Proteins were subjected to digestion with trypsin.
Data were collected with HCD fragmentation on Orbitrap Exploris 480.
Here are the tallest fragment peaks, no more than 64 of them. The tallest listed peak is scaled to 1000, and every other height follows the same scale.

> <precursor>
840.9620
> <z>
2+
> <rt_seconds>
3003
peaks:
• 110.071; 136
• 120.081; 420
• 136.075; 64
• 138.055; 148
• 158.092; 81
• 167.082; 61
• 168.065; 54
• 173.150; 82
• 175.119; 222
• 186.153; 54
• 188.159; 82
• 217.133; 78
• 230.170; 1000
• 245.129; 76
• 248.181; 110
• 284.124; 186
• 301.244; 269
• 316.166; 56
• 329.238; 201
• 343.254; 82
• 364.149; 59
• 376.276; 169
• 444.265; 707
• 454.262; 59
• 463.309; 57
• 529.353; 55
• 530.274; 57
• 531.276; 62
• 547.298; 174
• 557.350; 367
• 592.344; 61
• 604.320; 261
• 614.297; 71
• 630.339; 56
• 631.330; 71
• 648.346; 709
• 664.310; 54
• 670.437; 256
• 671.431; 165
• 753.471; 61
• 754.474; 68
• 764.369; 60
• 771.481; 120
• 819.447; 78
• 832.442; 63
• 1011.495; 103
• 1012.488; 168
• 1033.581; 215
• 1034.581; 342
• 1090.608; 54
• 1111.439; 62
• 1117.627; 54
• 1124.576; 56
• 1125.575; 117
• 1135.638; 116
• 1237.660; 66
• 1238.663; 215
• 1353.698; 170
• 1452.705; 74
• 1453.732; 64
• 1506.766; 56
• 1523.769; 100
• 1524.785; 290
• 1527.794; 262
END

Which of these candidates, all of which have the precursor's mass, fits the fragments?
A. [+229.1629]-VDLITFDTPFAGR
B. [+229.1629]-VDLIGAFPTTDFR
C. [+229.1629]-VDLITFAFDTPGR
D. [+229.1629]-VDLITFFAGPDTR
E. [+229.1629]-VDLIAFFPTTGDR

A, sequence [+229.1629]-VDLITFDTPFAGR.

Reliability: 0.99
Assignments: 120.08 imm(F), 158.09 y1-NH3, 175.12 y1, 217.13 PF-CO internal, 230.17 whole tag, 245.13 PF internal, 301.24 a1, 316.17 y6-NH3²⁺, 329.24 b1, 364.15 TFD internal, 444.27 b2, 529.35 a3, 530.27 y5-NH3, 547.30 y5, 557.35 b3, 630.34 y6-H2O, 648.35 y6, 670.44 b4, 753.47 b5-H2O, 771.48 b5, 832.44 precursor-NH3²⁺, 1011.50 y9, 1033.58 b7, 1124.58 y10, 1237.66 y11